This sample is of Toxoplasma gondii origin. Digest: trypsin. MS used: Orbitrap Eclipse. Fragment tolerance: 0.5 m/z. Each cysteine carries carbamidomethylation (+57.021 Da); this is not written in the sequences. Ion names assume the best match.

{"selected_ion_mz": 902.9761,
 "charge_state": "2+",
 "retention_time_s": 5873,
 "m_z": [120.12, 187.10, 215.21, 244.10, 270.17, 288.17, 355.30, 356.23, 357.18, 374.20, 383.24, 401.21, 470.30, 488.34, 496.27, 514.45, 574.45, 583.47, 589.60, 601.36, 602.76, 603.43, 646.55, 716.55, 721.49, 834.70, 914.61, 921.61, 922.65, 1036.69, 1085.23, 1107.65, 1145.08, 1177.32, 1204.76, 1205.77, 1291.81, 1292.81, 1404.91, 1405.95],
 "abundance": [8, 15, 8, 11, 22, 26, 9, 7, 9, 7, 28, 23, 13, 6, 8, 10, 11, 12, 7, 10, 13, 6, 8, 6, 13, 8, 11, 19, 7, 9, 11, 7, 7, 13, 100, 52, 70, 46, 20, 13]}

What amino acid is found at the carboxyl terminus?
Residue: arginine (R).

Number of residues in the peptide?
17 residues in total.

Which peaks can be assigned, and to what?
y3: 374.20
y5: 574.45
y6: 721.49
y7: 834.70
y8: 921.61
y9: 1036.69
y10: 1107.65
y11: 1204.76
y12: 1291.81
y12²⁺: 646.55
y13: 1404.91
b2: 187.10
b3: 288.17
b4: 401.21
b5: 514.45
b6: 601.36
y4-NH3: 470.30
b3-H2O: 270.17
b4-H2O: 383.24
b5-H2O: 496.27
b6-H2O: 583.47
immonium F: 120.12
y8 M+1: 922.65
y11 M+1: 1205.77
y12 M+1: 1292.81
y13 M+1: 1405.95

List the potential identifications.
  DATLLSPADSLFSLQAR (99%)

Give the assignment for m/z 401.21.
m/z 401.21: b4, the first 4 residues (DATL), charge 1+.

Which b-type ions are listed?
b2, b3, b4, b5 and b6.

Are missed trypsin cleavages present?
Missed cleavages: none.

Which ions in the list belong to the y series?
y3, y5, y6, y7, y8, y9, y10, y11, y12 and y13.